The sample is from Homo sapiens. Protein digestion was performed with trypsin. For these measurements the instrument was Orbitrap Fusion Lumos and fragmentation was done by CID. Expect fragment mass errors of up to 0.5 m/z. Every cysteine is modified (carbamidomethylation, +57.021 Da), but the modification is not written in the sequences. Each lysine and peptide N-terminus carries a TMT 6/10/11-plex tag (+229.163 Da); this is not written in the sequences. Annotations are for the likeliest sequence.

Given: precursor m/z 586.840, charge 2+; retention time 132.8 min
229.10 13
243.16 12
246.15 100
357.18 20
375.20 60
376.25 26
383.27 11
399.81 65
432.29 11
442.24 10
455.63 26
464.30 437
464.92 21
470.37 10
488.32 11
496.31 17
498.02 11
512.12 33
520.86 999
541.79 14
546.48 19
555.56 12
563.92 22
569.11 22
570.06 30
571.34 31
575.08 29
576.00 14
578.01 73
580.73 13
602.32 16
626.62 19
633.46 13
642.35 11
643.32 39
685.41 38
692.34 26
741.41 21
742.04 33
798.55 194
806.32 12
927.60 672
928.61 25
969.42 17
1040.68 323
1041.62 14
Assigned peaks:
  246.15 y2+
  357.18 y3-H2O+
  375.20 y3+
  571.34 b3+
  578.01 prec-H2O++
  685.41 b4+
  798.55 b5+
  927.60 b6+
  928.61 b6+ isotope
  1040.68 b7+
  1041.62 b7+ isotope
Candidate: VLENIELN
Conf.: 0.99
Modified residues: only the fixed ones
Chemical formula: C49[13C]4H90N11[15N]O17
Monoisotopic mass: 1171.6651 Da
Matched intensity: 43%
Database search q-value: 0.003
From protein: Eukaryotic translation initiation factor 3 subunit L (EIF3L, Q9Y262)
Neutral mass: 1171.665 Da
Termini: one end was not made by the enzyme
Order not fixed by the main ion series: V1-E3